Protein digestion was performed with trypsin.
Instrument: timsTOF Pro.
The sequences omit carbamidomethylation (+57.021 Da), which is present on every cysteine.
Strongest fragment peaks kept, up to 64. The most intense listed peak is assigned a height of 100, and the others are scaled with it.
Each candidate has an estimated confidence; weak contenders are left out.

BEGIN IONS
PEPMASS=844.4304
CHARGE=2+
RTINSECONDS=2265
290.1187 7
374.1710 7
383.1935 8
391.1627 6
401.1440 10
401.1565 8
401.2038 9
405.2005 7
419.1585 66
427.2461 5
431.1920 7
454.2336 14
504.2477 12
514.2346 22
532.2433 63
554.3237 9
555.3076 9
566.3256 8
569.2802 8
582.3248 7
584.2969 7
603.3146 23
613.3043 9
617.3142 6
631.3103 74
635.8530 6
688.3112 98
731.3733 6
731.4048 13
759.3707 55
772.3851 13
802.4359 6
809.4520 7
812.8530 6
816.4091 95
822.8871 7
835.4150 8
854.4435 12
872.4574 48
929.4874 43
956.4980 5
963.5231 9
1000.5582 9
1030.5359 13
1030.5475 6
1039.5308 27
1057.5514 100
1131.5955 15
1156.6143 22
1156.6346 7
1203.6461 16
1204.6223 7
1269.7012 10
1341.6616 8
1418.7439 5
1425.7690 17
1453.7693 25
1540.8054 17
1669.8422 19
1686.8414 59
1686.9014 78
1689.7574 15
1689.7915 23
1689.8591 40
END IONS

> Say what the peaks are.
y10+ at 1057.5514, y7+ at 688.3112, y8+ at 816.4091, b6+ at 631.3103, b4+ at 419.1585, b5+ at 532.2433, b7+ at 759.3707, b8+ at 872.4574, y9+ at 929.4874, y10-H2O+ at 1039.5308, b14+ at 1453.7693, a6+ at 603.3146, y11+ at 1156.6143, b5-H2O+ at 514.2346, a14+ at 1425.7690, b15+ at 1540.8054, b8-H2O+ at 854.4435, a5+ at 504.2477, y12+ at 1269.7012, b4-H2O+ at 401.1440, b6-H2O+ at 613.3043, b9+ at 1000.5582, p-H2O++ at 835.4150, b3+ at 290.1187, internal-GMEL at 431.1920, internal-MEL at 374.1710, y4+ at 405.2005, a4+ at 391.1627, a7+ at 731.3733

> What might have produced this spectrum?
TGMELVQIKPGEGISE (confidence 99%)
Likely co-fragmented peptide: LGVSQATDLALTEAAAR (2+, m/z 843.95): y7+ at 731.4048, b8+ at 772.3851, y8+ at 802.4359, b10+ at 956.4980, y10+ at 1030.5475, y11+ at 1131.5955